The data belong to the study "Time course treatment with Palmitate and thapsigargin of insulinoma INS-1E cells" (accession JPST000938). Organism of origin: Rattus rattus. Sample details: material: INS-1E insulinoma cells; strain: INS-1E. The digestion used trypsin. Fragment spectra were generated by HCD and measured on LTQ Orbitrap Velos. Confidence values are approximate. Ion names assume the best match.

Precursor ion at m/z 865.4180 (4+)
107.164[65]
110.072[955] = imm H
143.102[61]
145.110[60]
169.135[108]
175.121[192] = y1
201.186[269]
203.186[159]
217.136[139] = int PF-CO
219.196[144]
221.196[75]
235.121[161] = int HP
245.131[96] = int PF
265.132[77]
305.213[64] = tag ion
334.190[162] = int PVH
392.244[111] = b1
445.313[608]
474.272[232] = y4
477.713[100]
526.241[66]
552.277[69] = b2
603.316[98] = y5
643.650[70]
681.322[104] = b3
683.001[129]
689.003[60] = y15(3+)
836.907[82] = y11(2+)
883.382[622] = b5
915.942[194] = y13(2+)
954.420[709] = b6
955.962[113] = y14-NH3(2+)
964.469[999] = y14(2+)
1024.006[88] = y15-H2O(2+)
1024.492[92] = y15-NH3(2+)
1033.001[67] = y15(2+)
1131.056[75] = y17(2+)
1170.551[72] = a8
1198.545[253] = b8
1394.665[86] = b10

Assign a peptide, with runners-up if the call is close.
[+304.2054]-SC[+57.0215]ESDAPFPVHPGTSEC[+57.0215]C[+57.0215]TK[+304.2054]EGLER (90%)

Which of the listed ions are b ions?
b1, b2, b3, b5, b6, b8 and b10.

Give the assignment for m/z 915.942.
m/z 915.942 is labelled y13(2+), which refers to the last 13 residues (GTSECCTKEGLER), charge 2+.

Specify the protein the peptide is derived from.
Vitamin D-binding protein (Gc, P04276, Rattus norvegicus), residues 95 to 119.

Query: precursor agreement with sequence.
The m/z calculates to 865.4113, so the error is +7.7 ppm.